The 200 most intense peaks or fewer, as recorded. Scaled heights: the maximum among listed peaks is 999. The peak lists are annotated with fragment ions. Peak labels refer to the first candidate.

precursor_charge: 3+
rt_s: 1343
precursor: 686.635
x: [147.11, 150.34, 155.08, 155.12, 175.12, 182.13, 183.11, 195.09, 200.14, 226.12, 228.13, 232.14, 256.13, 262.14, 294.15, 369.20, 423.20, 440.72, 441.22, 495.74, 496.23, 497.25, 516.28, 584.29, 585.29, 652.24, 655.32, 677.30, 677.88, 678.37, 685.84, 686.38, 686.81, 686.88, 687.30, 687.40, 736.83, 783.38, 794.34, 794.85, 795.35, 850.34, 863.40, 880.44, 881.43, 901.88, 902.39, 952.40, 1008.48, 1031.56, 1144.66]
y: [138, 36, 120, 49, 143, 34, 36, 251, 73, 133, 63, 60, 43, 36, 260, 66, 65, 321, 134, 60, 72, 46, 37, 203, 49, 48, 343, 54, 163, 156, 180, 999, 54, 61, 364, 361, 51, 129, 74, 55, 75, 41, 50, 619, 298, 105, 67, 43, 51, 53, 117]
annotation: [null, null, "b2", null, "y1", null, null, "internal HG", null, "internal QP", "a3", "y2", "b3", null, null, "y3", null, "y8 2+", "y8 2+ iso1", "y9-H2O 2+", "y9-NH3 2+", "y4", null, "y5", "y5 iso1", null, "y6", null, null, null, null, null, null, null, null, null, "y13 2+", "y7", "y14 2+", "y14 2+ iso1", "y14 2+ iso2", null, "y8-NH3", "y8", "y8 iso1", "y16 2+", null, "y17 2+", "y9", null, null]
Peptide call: GPTSQDSFDDQPQASQHGR (confidence 0.99)
Molecular formula: C83H124N28O34; Calculated mass: 2056.8835 Da; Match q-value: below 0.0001; Neutral mass: 2056.883 Da

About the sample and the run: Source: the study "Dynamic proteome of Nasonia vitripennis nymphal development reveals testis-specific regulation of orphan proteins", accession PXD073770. This one is from Nasonia vitripennis. Protein digestion was performed with trypsin. Acquisition was done on Q Exactive HF.